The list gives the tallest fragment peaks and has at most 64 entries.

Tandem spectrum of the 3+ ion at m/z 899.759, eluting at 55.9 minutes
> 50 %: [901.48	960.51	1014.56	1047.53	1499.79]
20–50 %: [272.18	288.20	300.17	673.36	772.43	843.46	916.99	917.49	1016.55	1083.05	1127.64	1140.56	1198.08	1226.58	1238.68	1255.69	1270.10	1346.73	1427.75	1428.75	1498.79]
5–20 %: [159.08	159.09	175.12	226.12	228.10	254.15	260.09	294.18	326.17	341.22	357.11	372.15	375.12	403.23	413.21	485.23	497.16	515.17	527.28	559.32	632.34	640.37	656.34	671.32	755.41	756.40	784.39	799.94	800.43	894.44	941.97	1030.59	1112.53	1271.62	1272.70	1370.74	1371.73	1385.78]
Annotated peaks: b2 at 159.08, b3-H2O at 228.10, SGD internal at 260.09, y2 at 294.18, SGDD internal at 375.12, b6-H2O at 515.17, y9-NH3++ at 527.28, y5 at 656.34, y6 at 755.41, y14++ at 799.94, y15++ at 843.46, y16++ at 916.99, y16++ iso1 at 917.49, y17++ at 960.51, y18++ at 1047.53, y19++ at 1083.05, y20++ at 1140.56, y21++ at 1198.08, y22++ at 1226.58, y11 at 1238.68, y23++ at 1270.10
Interpretation: ASSGDDAC[Propionamide]SFSGFRPATLTVTNFFK [0.90]
Chemical formula: C119H177N31O39S
Share of listed intensity explained: 36%
Bonds covered: 14 of 24
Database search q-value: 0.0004

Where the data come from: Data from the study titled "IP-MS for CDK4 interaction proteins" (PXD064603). Sample origin: Homo sapiens. Conditions of this sample: strain: HEK-293T; material: cells; genotype: Flag-CDK4 overexpression; treatment: anti-Flag immunoprecipitation; time: 48 h after transfection; extract: Flag M2-agarose pull-down, SDS-PAGE. The digesting enzyme was trypsin. The peptide ions were fragmented by HCD; the mass spectrometer was Orbitrap Fusion Lumos.